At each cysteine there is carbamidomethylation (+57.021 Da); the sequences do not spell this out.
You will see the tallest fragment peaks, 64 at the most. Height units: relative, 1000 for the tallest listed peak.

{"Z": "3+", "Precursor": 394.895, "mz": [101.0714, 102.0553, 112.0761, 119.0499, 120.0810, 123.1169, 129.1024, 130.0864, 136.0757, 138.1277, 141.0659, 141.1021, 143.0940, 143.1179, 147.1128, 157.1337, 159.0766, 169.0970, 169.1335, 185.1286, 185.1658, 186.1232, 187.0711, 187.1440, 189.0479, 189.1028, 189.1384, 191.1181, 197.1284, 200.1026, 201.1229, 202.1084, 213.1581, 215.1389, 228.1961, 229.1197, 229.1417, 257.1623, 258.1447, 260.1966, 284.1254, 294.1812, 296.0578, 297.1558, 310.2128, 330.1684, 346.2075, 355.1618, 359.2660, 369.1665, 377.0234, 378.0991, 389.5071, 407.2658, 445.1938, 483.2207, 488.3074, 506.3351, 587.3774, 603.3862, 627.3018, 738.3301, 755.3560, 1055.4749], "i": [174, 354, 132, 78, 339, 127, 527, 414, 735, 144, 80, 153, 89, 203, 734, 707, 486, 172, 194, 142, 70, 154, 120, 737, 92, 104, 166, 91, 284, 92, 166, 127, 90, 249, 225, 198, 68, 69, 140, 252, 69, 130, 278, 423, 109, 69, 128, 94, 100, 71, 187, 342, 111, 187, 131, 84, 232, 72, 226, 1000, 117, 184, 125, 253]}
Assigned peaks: 101.0714 imm Q, 102.0553 imm E, 129.1024 y1-H2O, 130.0864 y1-NH3, 147.1128 y1, 159.0766 a2, 187.0711 b2, 260.1966 y2, 284.1254 b3, 355.1618 b4, 359.2660 y3, 483.2207 b5, 488.3074 y4, 587.3774 y5
Putative peptide: DAPAQIVEVLK (prob. 99%)
Mods: none
Molecular formula: C53H91N13O17
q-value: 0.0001
Residues whose order the peaks leave open: D1-A2

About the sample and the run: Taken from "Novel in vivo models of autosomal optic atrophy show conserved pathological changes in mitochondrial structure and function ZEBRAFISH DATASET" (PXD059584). The sample derives from Danio rerio. Recorded for this sample: material: larval heads. The sample was digested using trypsin. Acquisition instrument: Q Exactive. The peak lists were processed by MaxQuant, which moves fragments of known charge to their 1+ m/z.